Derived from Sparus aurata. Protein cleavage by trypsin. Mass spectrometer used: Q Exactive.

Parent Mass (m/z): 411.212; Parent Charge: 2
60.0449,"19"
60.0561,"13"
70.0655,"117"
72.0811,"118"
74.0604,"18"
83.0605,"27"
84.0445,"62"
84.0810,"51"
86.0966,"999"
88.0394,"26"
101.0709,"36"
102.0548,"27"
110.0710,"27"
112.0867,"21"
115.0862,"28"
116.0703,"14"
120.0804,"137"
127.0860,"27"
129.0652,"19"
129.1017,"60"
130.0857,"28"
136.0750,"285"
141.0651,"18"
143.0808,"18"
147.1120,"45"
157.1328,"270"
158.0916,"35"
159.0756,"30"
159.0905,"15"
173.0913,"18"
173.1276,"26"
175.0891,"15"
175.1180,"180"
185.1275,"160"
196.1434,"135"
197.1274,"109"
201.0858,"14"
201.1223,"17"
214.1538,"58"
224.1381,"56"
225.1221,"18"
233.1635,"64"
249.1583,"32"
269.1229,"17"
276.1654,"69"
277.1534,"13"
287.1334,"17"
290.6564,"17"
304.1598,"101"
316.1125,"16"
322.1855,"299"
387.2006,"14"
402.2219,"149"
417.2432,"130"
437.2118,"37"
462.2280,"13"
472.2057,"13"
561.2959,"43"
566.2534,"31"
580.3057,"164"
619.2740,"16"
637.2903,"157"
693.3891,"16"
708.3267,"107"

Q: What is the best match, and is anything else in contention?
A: LAAEDFR
Estimated probability: 98%

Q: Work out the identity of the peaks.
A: 84.0445 -> immonium E-H2O | 86.0966 -> immonium L/I | 88.0394 -> immonium D | 102.0548 -> immonium E | 112.0867 -> immonium R-NH3 | 115.0862 -> int. AA-CO | 120.0804 -> immonium F | 143.0808 -> int. AA | 157.1328 -> a2 | 158.0916 -> y1-NH3 | 173.0913 -> int. AE-CO | 175.1180 -> y1 | 185.1275 -> b2 | 201.0858 -> int. AE | 316.1125 -> int. AED | 322.1855 -> y2 | 437.2118 -> y3 | 566.2534 -> y4 | 619.2740 -> y5-H2O | 637.2903 -> y5 | 708.3267 -> y6

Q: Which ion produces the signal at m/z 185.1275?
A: Peak at m/z 185.1275, assigned b2: the first 2 residues (LA), charge 1+.

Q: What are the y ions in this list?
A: y1, y2, y3, y4, y5 and y6.